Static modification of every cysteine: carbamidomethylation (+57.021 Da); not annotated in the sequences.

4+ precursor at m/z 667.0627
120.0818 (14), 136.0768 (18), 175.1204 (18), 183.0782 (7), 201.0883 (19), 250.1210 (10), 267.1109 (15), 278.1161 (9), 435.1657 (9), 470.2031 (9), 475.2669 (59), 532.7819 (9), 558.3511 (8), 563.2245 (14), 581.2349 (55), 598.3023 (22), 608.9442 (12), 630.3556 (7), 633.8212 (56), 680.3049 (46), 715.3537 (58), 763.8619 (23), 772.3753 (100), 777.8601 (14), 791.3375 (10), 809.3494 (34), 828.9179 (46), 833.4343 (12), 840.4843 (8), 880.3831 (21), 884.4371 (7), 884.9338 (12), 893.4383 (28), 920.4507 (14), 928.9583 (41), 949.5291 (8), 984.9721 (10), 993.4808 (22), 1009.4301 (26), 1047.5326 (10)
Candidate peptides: {"EHADQVEAELNYAMDVYELNRR": "99%"}
Modified residues: none
Formula: C113H173N33O40S
Monoisotopic mass: 2664.2238 Da
Matched intensity: 93%
Backbone bonds with an ion: 14 of 21
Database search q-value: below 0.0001
Protein: Eukaryotic translation initiation factor 3 subunit F (LOC113506587, A0A7E5WWK3)
Residues: 56-77
Measured neutral mass: 2664.222 Da
Order not shown by the fragments: E1-H2, A3-Q5, V16-E18, L19-R21
What each peak is:
175.1204: y(1)
558.3511: y(4)
949.5291: y(7)
475.2669: y(7)^2
532.7819: y(8)^2
598.3023: y(9)^2
633.8212: y(10)^2
715.3537: y(11)^2
772.3753: y(12)^2
828.9179: y(13)^2
893.4383: y(14)^2
928.9583: y(15)^2
993.4808: y(16)^2
267.1109: b(2)
581.2349: b(5)
680.3049: b(6)
809.3494: b(7)
880.3831: b(8)
1009.4301: b(9)
833.4343: y(6)-NH3
1047.5326: y(8)-NH3
763.8619: y(12)-NH3^2
884.4371: y(14)-H2O^2
884.9338: y(14)-NH3^2
920.4507: y(15)-NH3^2
984.9721: y(16)-NH3^2
435.1657: b(4)-H2O
563.2245: b(5)-H2O
791.3375: b(7)-H2O
183.0782: int EA-H2O
201.0883: int EA
250.1210: int NY-CO
278.1161: int NY
136.0768: immonium Y

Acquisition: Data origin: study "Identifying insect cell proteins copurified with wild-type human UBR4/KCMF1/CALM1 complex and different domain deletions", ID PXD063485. The analysed material came from Trichoplusia ni. The sample: strain: High Five cells; material: purified recombinant human UBR4/KCMF1/CALM1 complex with copurified insect proteins; extract: HisTrap affinity and size-exclusion purification. Enzyme: trypsin. Instrument: Orbitrap Exploris 480; fragmentation: HCD.